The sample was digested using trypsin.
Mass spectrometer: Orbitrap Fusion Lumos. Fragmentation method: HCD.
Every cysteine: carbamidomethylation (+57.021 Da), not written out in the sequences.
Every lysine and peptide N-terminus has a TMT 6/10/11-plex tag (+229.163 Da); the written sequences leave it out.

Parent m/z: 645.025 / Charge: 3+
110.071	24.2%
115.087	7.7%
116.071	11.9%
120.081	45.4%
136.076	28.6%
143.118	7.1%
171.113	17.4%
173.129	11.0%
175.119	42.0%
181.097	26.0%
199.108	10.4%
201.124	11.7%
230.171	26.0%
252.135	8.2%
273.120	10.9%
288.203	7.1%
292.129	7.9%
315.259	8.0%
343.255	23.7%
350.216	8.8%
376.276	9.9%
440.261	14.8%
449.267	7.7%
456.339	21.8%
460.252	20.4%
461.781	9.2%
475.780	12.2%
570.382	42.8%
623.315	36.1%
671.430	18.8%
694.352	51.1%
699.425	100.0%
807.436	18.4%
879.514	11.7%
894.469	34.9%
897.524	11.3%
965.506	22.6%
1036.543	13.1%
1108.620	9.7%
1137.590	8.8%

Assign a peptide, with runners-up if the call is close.
ILNEPTAASLAYGLDR [firm]

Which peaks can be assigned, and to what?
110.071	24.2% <n/a>
115.087	7.7% <n/a>
116.071	11.9% <n/a>
120.081	45.4% <n/a>
136.076	28.6% <immonium Y>
143.118	7.1% <GL-CO internal>
171.113	17.4% <GL internal>
173.129	11.0% <SL-CO internal>
175.119	42.0% <y1>
181.097	26.0% <PT-H2O internal>
199.108	10.4% <PT internal>
201.124	11.7% <SL internal>
230.171	26.0% <tag ion>
252.135	8.2% <n/a>
273.120	10.9% <y2-NH3>
288.203	7.1% <n/a>
292.129	7.9% <AYG internal>
315.259	8.0% <a1>
343.255	23.7% <b1>
350.216	8.8% <n/a>
376.276	9.9% <n/a>
440.261	14.8% <n/a>
449.267	7.7% <n/a>
456.339	21.8% <b2>
460.252	20.4% <y4>
461.781	9.2% <n/a>
475.780	12.2% <n/a>
570.382	42.8% <b3>
623.315	36.1% <y5>
671.430	18.8% <a4>
694.352	51.1% <y6>
699.425	100.0% <b4>
807.436	18.4% <y7>
879.514	11.7% <b6-H2O>
894.469	34.9% <y8>
897.524	11.3% <b6>
965.506	22.6% <y9>
1036.543	13.1% <y10>
1108.620	9.7% <b9-H2O>
1137.590	8.8% <y11>

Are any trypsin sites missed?
None.

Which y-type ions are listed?
y1, y4, y5, y6, y7, y8, y9, y10 and y11.

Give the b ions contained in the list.
b1, b2, b3, b4 and b6.

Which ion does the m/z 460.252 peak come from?
m/z 460.252, ion y4, the last 4 residues (GLDR), charge 1+.